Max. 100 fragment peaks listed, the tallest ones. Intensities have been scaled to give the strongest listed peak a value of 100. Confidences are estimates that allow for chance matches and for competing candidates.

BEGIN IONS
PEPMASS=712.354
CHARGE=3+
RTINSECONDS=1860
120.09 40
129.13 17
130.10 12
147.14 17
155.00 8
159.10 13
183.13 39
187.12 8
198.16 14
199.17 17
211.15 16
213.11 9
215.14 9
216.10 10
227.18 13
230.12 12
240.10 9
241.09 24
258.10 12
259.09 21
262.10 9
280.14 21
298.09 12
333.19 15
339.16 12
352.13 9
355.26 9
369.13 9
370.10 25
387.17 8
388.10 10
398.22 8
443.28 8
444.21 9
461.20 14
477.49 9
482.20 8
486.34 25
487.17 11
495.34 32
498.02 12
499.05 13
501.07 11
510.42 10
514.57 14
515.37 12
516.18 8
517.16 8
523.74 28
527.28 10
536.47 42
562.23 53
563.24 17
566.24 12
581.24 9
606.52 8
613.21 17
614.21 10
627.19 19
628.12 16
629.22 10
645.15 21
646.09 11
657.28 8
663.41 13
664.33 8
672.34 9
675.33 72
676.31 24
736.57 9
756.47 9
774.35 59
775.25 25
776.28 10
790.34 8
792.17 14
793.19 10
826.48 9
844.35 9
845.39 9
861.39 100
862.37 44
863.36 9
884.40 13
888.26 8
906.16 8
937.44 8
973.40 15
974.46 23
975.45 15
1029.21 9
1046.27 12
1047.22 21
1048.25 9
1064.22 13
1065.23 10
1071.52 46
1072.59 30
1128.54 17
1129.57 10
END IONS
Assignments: y1 = 147.14 | y3 = 333.19 | y4 = 461.20 | y5 = 562.23 | y6 = 675.33 | y7 = 774.35 | y8 = 861.39 | y9 = 974.46 | y10 = 1071.52 | y10(2+) = 536.47 | y11 = 1128.54 | b2 = 258.10 | b5 = 645.15 | b6 = 792.17 | b7 = 906.16 | b9 = 1064.22 | b10(2+) = 581.24 | y6-18 = 657.28 | y8-17 = 844.35 | y12-18(2+) = 606.52 | b4-17 = 499.05 | b7-18 = 888.26 | b9-18 = 1046.27 | y13(2+) or b12-18(2+) = 672.34 | imm(F) = 120.09 | y5 13C = 563.24 | b5 13C = 646.09 | y6 13C = 676.31 | y7 13C = 775.25 | y8 13C = 862.37 | y9 13C = 975.45 | b9 13C = 1065.23 | y10 13C = 1072.59 | y11 13C = 1129.57
Possible peptides:
* QEEEEFNTGPLSVLTQSVK, 0.99
Elemental formula: C92H147N23O35 | Monoisotopic mass: 2134.0430 Da | Intensity explained: 49% | Cleavages seen: 14 of 18 | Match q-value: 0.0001 | Protein's organism: Drosophila melanogaster | Measured neutral mass: 2134.040 Da | Stretches of unproven order: Q1-E2, S17-V18

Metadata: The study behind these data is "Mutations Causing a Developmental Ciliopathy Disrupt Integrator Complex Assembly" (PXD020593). The study's record names Drosophila melanogaster and Homo sapiens. Conditions of this sample: strain: S2. The peptides result from digestion with trypsin. Which instrument? Orbitrap Fusion. MS2 resolution: low (0.5 m/z tolerance).